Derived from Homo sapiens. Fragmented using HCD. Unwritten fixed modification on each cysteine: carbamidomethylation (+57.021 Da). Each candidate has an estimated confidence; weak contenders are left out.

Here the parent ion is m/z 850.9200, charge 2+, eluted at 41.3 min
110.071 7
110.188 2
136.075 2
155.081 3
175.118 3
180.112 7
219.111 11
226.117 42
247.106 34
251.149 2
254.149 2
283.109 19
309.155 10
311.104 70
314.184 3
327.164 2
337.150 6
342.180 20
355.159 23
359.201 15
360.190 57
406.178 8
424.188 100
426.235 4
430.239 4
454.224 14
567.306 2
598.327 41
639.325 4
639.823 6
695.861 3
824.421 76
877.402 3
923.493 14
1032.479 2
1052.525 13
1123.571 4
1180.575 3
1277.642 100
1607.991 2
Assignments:
y1 +R 175.12
y3 +PS 359.20
y4 +A 430.24
y6 +PA 598.33
y8 +PE 824.42
y9 +V 923.49
y10 +E 1052.53
y11 +A 1123.57
y13 +PG 1277.64
y13++ 639.33
y14++ +L 695.86
b2 +M(ox)Y 311.10
b3 +L 424.19
b8 877.40
y3-NH3 342.18
b2-CH4SO 247.11
b3-CH4SO 360.19
b3-H2O 406.18
a2 283.11
PG internal 155.08
PGA internal 226.12
AAPS internal 327.16
PGAE internal 355.16
PGAEV internal 454.22
immonium Y 136.08
y13++ 13C 639.82
Candidates, best first:
#1 M(ox)YLPGAEVPEPAAPSR	fairly confident, 90%
Chemical formula: C75H117N19O24S; Precursor mass error: +0.9 ppm; Intensity explained: 91%; From protein: Transcription factor SOX-2 (SOX2, P48431); Position in protein: 276-291; Neutral mass: 1699.825 Da